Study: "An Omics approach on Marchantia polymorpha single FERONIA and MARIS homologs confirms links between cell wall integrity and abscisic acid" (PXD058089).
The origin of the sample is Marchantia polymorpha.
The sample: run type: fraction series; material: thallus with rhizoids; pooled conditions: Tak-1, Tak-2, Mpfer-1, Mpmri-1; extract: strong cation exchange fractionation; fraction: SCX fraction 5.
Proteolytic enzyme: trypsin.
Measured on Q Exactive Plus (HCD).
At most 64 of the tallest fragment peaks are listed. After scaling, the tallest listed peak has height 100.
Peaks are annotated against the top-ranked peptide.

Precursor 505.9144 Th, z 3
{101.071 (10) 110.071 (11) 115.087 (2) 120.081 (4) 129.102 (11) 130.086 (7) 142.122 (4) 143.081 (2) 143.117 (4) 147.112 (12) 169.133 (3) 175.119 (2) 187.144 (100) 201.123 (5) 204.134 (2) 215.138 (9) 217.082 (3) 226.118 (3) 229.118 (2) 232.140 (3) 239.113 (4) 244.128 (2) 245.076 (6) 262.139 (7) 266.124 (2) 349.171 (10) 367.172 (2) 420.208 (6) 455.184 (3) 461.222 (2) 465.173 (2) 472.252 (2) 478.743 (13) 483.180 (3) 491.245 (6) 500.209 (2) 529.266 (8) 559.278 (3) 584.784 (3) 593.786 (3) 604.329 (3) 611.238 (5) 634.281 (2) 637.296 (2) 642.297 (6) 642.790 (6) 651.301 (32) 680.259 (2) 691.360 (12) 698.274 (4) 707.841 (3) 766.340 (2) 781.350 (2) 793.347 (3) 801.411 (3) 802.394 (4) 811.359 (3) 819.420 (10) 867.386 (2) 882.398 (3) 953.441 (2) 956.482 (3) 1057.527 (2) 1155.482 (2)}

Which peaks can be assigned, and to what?
101.071 is immonium Q, 110.071 is immonium H, 115.087 is AA-28 internal, 129.102 is y1-18, 130.086 is y1-17, 143.081 is AA internal, 147.112 is y1, 187.144 is a2, 201.123 is SL internal, 215.138 is b2, 217.082 is DE-28 internal, 229.118 is ID internal, 239.113 is TH internal, 244.128 is y2-18, 245.076 is DE internal, 262.139 is y2, 266.124 is HQ internal, 349.171 is y3, 367.172 is THQ internal, 420.208 is y4, 478.743 is y9^2, 483.180 is DETH internal, 491.245 is y5, 529.266 is y10^2, 584.784 is y11-18^2, 593.786 is y11^2, 604.329 is y6, 642.297 is y12-18^2, 642.790 is y12-17^2, 651.301 is y12^2, 691.360 is y7, 707.841 is y13^2, 801.411 is y8-18, 802.394 is y8-17, 819.420 is y8, 956.482 is y9, 1057.527 is y10

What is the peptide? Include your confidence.
TIDETHQSLAASDK (99%)

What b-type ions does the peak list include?
b2.

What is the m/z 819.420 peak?
The m/z 819.420 peak is y8, meaning the last 8 residues (QSLAASDK), charge 1+.

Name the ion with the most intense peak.
m/z 187.144 is labelled a2, which refers to the first 2 residues (TI), charge 1+, minus CO.

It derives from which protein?
Methyltransferase (AXG93_3791s1070, A0A176WNM5), residues 79 to 92.